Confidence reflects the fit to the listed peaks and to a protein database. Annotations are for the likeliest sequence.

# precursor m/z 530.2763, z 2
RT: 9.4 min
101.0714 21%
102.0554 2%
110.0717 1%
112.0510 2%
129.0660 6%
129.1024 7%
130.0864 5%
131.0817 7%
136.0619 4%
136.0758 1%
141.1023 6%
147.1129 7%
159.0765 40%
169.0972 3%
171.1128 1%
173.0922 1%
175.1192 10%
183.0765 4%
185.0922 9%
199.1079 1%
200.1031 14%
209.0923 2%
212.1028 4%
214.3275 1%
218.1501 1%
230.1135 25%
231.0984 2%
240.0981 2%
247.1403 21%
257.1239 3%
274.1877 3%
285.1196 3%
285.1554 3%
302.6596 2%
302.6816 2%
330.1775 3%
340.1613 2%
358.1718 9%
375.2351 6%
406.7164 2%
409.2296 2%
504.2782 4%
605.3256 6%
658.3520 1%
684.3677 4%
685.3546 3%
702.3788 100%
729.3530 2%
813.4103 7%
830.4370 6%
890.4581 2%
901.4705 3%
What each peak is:
175.12 y1 +R
274.19 y2 +V
375.24 y3 +T
504.28 y4 +E
605.33 y5 +T
702.38 y6 +P
830.44 y7 +Q
901.47 y8 +A
159.08 b2 +TG
230.11 b3 +A
358.17 b4 +Q
684.37 y6-H2O
685.35 y6-NH3
813.41 y7-NH3
406.72 y7-H2O^2
212.10 b3-H2O
340.16 b4-H2O
131.08 a2
330.18 a4
129.07 internal GA
171.11 internal PT-CO
199.11 internal PT
200.10 internal AQ
231.10 internal TE
257.12 internal GAQ
101.07 imm. Q
102.06 imm. E
Rank 1: TGAQPTETVR, very high, 99%
Theoretical neutral mass: 1058.5356 Da
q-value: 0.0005
Residues the ladder does not order: T1-G2

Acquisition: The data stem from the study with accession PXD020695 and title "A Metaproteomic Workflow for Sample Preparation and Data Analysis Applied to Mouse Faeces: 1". Recorded for this sample: organism: mouse gut metagenome; material: faeces. Digestion protease: trypsin. Mass spectrometer: Q Exactive HF. Fragmentation method: HCD.